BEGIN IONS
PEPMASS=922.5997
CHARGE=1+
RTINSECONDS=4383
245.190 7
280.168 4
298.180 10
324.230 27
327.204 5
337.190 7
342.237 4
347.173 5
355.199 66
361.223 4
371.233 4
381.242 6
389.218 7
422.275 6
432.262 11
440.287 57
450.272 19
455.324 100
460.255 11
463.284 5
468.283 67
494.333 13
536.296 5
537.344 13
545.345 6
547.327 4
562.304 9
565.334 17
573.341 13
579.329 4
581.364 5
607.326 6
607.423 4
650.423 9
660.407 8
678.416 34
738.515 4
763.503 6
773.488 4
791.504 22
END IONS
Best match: PSIGIPLLL
P(correct): 0.99
Other candidates: -
Molecular formula: C45H79N9O11
Theoretical neutral mass: 921.5899 Da
Mass error: +2.7 ppm
Matched intensity: 79%
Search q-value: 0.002
Taxon: Homo sapiens
Measured neutral mass: 921.592 Da
Residues the ladder does not order: P1-S2
Assignments:
y2+ 245.190
y4+ 455.324
y7+ 738.515
b3+ 298.180
b4+ 355.199
b5+ 468.283
b6+ 565.334
b7+ 678.416
b8+ 791.504
b4-H2O+ 337.190
b5-H2O+ 450.272
b6-H2O+ 547.327
b7-H2O+ 660.407
b8-H2O+ 773.488
a4+ 327.204
a5+ 440.287
a6+ 537.344
a7+ 650.423
a8+ 763.503
internal IPL 324.230
internal SIGI 371.233

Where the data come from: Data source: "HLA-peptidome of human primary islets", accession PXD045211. The sample derives from Homo sapiens. Recorded for this sample: material: pancreatic islets; clinical group: non-diabetic donor; treatment: none (untreated); extract: HLA class I-bound peptides (W6/32 immunoprecipitation). The peptides were measured without protease digestion. Acquired on timsTOF SCP.